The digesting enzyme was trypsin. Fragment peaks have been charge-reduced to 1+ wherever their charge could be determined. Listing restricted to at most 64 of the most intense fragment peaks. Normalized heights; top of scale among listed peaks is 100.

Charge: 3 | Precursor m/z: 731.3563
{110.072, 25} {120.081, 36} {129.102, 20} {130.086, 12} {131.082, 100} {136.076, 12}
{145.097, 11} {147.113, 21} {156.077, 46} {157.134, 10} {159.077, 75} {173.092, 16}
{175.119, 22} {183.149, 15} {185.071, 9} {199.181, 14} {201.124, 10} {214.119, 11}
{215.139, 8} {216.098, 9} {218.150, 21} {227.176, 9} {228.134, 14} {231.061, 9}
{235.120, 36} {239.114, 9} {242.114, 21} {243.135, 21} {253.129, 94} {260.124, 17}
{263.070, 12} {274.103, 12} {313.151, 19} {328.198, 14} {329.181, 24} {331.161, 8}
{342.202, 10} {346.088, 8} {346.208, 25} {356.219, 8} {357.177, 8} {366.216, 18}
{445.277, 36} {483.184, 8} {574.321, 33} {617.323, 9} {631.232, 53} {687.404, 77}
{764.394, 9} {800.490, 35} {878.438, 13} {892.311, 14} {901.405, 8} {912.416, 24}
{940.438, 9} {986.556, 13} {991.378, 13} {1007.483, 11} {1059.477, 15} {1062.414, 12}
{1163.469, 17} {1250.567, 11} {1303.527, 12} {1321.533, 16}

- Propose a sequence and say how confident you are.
  SATAVTHEDFM(ox)DAILEVQAK
Match probability: 0.99

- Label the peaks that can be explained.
  110.07: immonium H, 120.08: immonium F, 129.10: y1-H2O, 130.09: y1-NH3, 131.08: a2, 145.10: internal-AT-CO, 147.11: y1, 159.08: b2, 173.09: internal-AT, 199.18: internal-IL-CO, 201.12: y2-NH3, 215.14: internal-LE-CO, 218.15: y2, 227.18: internal-IL, 228.13: internal-VQ, 239.11: internal-TH, 242.11: b3-H2O, 243.14: internal-LE, 260.12: b3, 263.07: internal-M(ox)D, 313.15: b4-H2O, 328.20: y3-H2O, 329.18: y3-NH3, 331.16: b4, 342.20: internal-LEV, 346.21: y3, 356.22: internal-ILE, 357.18: internal-EVQ, 445.28: y4, 483.18: internal-THED, 574.32: y5, 687.40: y6, 800.49: y7, 912.42: b9, 986.56: y9, 1059.48: b10, 1303.53: b12-H2O, 1321.53: b12

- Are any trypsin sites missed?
  No.

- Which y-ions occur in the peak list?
  y1, y2, y3, y4, y5, y6, y7 and y9.

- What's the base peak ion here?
  The m/z 131.082 peak is a2, meaning the first 2 residues (SA), charge 1+, minus CO.